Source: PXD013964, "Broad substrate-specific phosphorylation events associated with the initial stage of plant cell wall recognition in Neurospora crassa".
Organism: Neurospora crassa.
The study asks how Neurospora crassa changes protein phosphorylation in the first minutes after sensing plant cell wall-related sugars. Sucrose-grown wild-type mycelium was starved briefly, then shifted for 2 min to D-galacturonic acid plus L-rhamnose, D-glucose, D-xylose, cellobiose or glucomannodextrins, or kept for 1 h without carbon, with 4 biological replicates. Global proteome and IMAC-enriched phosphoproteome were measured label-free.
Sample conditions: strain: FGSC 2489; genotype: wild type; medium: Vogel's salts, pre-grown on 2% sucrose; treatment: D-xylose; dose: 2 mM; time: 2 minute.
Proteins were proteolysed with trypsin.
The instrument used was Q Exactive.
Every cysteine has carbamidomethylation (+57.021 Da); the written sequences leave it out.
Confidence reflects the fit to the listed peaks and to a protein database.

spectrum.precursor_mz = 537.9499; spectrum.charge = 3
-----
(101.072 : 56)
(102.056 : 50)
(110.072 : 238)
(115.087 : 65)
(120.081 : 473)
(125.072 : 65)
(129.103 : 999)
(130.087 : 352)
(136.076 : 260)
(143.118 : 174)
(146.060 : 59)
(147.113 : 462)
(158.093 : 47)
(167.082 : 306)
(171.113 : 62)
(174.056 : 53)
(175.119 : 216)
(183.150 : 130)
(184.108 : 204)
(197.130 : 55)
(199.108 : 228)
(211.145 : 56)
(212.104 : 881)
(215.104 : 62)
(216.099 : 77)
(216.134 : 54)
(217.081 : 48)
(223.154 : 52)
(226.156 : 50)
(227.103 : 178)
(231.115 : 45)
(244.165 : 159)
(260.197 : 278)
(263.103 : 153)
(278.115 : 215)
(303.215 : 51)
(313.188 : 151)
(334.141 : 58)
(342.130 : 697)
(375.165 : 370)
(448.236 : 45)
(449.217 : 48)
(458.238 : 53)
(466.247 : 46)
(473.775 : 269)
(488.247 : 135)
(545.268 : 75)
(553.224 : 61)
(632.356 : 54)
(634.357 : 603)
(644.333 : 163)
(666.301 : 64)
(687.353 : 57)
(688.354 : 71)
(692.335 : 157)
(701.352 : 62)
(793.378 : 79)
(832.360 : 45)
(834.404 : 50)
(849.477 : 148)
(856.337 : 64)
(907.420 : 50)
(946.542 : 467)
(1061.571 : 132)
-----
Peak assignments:
- y1 +K, 147.113
- y2 +L, 260.197
- y5 +PNY, 634.357
- y7 +SK, 849.477
- y8 +P, 946.542
- y8++, 473.775
- y9 +D, 1061.571
- y11++ +PE, 644.333
- y12++ +N, 701.352
- b2 +IP, 211.145
- b6, 666.301
- y1-H2O, 129.103
- y1-NH3, 130.087
- y12-H2O++, 692.335
- a2, 183.150
- int PSK, 313.188
- int PED, 342.130
- int PNY, 375.165
- int PNPED, 553.224
- Imm-E, 102.056
- Imm-Y, 136.076
Possible sequences:
1. IPNPEDPSKPNYLK	0.99
Modified residues: none
Monoisotopic mass: 1610.8304 Da
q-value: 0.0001
Protein: Methyltransferase (NCU05301, Q7S8Z9)
Protein positions: 317-330
Protein's organism: Neurospora crassa
Neutral mass: 1610.828 Da